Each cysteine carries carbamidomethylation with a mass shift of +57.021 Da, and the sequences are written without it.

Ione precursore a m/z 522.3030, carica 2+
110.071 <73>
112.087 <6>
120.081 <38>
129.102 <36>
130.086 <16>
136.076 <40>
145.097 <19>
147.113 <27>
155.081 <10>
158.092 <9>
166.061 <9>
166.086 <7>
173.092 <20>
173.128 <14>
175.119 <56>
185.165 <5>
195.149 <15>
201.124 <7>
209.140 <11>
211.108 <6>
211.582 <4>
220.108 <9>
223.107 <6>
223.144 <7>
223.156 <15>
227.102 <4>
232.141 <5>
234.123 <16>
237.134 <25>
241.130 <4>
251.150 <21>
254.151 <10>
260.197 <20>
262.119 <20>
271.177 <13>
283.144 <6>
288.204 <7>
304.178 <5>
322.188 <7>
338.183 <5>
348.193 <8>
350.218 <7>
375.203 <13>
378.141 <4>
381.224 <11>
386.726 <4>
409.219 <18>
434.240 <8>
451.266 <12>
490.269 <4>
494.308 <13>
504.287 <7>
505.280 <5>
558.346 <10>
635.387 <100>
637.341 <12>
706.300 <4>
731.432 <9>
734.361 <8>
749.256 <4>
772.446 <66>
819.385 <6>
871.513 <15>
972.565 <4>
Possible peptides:
1) ATVHLAYLR (99%)
Molecular formula: C48H78N14O12
Error: -0.9 ppm
Taxon: Homo sapiens
Precursor neutral mass: 1042.591 Da
Order taken from the database: L5-A6
Fragment assignments:
175.12	y1+
288.20	y2+
451.27	y3+
635.39	y5+
772.45	y6+
386.73	y6++
871.51	y7+
972.57	y8+
173.09	b2+
409.22	b4+
158.09	y1-NH3+
271.18	y2-NH3+
434.24	y3-NH3+
505.28	y4-NH3+
155.08	b2-H2O+
254.15	b3-H2O+
145.10	a2+
381.22	a4+
173.13	internal TV-CO
201.12	internal TV
209.14	internal VH-CO
223.16	internal HL-CO
237.13	internal VH
251.15	internal HL
322.19	internal HLA
338.18	internal TVH
348.19	internal LAY
350.22	internal VHL
110.07	imm(H)
112.09	imm(R-NH3)
136.08	imm(Y)

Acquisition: The specimen is from Homo sapiens. Sample details: clinical group: histologically normal; time: adult; material: liver; extract: basic reversed-phase peptide fractionation; method: basic reversed-phase fractionation, LTQ Orbitrap Elite; fraction: 21. The protease used was trypsin. Dissociation method: HCD.